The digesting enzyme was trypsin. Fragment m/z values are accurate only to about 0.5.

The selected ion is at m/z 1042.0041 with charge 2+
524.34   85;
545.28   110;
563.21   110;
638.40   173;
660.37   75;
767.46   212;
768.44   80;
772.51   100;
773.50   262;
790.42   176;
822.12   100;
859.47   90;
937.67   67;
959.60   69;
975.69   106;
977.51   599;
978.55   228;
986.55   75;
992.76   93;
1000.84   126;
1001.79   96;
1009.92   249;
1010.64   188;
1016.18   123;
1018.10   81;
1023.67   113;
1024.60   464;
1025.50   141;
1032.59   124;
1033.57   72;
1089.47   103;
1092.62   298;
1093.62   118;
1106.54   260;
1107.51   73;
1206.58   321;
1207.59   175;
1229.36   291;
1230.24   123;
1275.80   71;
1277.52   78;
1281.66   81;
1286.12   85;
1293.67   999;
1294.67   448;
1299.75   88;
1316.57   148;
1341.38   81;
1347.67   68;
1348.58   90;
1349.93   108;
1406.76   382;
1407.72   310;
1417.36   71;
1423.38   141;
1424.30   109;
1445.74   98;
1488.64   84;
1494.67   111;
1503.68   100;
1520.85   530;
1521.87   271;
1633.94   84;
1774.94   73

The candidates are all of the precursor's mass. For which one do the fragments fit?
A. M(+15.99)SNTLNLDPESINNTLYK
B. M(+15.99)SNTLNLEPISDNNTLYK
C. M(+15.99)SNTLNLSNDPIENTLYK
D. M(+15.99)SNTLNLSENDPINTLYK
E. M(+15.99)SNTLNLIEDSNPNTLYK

C, which is M(+15.99)SNTLNLSNDPIENTLYK.

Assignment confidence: firm
Peak labels:
524.34	y4+
545.28	b5-H2O+
563.21	b5+
638.40	y5+
660.37	b6-NH3+
767.46	y6+
768.44	y6+ iso1
772.51	b7-H2O+
773.50	b7-NH3+
790.42	b7+
859.47	b8-H2O+
959.60	y8-H2O+
977.51	y8+
978.55	y8+ iso1
1089.47	b10-NH3+
1092.62	y9+
1093.62	y9+ iso1
1106.54	b10+
1107.51	b10+ iso1
1206.58	y10+
1207.59	y10+ iso1
1275.80	y11-H2O+
1293.67	y11+
1294.67	y11+ iso1
1316.57	b12+
1406.76	y12+
1407.72	y12+ iso1
1445.74	b13+
1520.85	y13+
1521.87	y13+ iso1
1633.94	y14+